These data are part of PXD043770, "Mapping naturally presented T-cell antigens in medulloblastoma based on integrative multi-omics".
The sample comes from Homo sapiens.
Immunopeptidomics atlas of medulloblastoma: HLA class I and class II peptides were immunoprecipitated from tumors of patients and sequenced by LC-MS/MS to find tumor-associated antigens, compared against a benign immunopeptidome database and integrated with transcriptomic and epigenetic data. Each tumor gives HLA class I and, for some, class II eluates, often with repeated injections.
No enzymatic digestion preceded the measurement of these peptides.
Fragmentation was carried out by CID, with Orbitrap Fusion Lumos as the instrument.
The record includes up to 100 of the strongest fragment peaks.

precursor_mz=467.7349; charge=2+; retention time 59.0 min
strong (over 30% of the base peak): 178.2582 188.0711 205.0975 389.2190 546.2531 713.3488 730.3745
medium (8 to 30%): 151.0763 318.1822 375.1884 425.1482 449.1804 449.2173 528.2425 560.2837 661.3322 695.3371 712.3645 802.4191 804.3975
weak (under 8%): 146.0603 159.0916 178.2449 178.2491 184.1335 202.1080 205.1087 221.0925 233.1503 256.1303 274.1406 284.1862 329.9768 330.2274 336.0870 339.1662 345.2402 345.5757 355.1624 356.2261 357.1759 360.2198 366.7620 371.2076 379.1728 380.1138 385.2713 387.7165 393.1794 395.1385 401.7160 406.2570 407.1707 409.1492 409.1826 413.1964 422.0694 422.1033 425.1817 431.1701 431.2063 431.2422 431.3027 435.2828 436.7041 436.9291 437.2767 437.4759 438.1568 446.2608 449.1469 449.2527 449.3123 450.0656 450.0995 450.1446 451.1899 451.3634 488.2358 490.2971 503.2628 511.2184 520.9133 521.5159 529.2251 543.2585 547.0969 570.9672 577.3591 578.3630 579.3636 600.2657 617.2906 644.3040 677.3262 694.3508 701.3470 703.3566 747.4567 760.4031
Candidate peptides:
1. SSVTGNALW (confident)
Calculated mass: 933.4556 Da; Share of listed intensity explained: 44%; Backbone bonds with an ion: 7 of 8; Source protein: Telomeric repeat-binding factor 2-interacting protein 1 (TERF2IP, Q9NYB0); Residues: 156-164; Taxon: Homo sapiens; Neutral mass: 933.455 Da; Order not shown by the fragments: none
Assignments:
  205.0975 y1
  318.1822 y2
  389.2190 y3
  503.2628 y4
  560.2837 y5
  661.3322 y6
  760.4031 y7
  274.1406 b3
  375.1884 b4
  546.2531 b6
  617.2906 b7
  730.3745 b8
  371.2076 y3-H2O
  543.2585 y5-NH3
  644.3040 y6-NH3
  256.1303 b3-H2O
  357.1759 b4-H2O
  528.2425 b6-H2O
  529.2251 b6-NH3
  600.2657 b7-NH3
  712.3645 b8-H2O
  713.3488 b8-NH3
  159.0916 W immonium